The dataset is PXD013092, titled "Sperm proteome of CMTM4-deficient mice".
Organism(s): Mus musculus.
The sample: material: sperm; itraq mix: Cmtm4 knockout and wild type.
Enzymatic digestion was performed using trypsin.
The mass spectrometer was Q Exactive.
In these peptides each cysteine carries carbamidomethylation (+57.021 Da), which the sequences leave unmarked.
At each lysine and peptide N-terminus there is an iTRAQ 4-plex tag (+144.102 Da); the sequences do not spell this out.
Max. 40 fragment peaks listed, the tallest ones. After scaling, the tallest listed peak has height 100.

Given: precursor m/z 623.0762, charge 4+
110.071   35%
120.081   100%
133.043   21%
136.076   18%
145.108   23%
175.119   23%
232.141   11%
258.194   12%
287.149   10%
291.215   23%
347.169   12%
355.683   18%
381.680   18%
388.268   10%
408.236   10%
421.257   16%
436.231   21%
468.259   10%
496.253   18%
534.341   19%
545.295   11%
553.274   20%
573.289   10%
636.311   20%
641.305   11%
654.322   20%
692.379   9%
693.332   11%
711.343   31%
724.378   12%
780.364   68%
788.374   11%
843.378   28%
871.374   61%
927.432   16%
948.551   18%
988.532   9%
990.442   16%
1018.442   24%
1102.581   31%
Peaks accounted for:
175.119,y1 +R
948.551,y8
436.231,b3 +GSF
573.289,b4 +H
287.149,b4^2+
408.236,a3
545.295,a4
110.071,H immonium
120.081,F immonium
133.043,C(cam) immonium
136.076,Y immonium
145.108,whole tag
Sequence: GSFHCTNTGYKPLYILSSR, 60%